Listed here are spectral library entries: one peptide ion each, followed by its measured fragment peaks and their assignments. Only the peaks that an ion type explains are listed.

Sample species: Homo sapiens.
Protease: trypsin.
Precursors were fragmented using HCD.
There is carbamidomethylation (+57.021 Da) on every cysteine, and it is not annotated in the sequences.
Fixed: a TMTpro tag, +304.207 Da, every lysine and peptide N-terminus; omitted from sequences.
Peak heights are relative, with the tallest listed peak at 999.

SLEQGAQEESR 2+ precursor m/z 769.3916
112.087 244 imm(R-NH3)
158.092 401 y1-NH3
175.119 664 y1
262.151 999 y2
305.216 224 tag ion
386.167 194 int EQGA
391.194 501 y3
392.247 273 b1
505.335 241 b2
634.372 377 b3
760.391 303 prec-H2O 2+
760.879 216 prec-NH3 2+
762.431 208 b4
776.350 353 y7
819.453 178 b5
862.491 173 a6
890.489 348 b6
904.411 565 y8
1033.455 376 y9
1146.540 319 y10
1147.584 153 b8
1276.635 170 b9
Confidence: 99%